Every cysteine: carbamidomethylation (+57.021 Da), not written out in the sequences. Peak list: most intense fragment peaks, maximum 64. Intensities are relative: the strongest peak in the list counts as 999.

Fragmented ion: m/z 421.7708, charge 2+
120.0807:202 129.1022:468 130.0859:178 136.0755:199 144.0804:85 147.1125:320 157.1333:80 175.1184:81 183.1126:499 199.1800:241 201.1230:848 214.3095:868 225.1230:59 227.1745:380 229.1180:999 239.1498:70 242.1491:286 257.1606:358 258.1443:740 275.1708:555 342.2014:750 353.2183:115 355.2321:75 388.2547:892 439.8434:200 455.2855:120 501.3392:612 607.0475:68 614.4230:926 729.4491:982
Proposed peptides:
  LDLLLQK [almost certain, 99%]
Modified residues: none; Chemical formula: C39H71N9O11; Calculated monoisotopic mass: 841.5273 Da; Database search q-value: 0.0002; From protein: Uncharacterized protein (NAMH_0385, B9L849); Residues: 26-32; Observed mass: 841.527 Da; Residues whose order the peaks leave open: none
Fragment annotation:
120.0807 202 ?
129.1022 468 y(1)-H2O
130.0859 178 y(1)-NH3
136.0755 199 ?
144.0804 85 ?
147.1125 320 y(1)
157.1333 80 ?
175.1184 81 ?
183.1126 499 ?
199.1800 241 int(LL-CO)
201.1230 848 a(2)
214.3095 868 ?
225.1230 59 ?
227.1745 380 int(LL)
229.1180 999 b(2)
239.1498 70 ?
242.1491 286 int(LQ)
257.1606 358 y(2)-H2O
258.1443 740 y(2)-NH3
275.1708 555 y(2)
342.2014 750 b(3)
353.2183 115 ?
355.2321 75 int(LLQ)
388.2547 892 y(3)
439.8434 200 ?
455.2855 120 b(4)
501.3392 612 y(4)
607.0475 68 ?
614.4230 926 y(5)
729.4491 982 y(6)

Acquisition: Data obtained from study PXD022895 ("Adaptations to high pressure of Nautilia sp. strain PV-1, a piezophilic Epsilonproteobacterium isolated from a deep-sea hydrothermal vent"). The sample was taken from Nautilia sp. PV-1. The sample: strain: PV-1; material: cells; genome: NZ_CP026530. Enzyme: trypsin. The instrument was Q Exactive HF.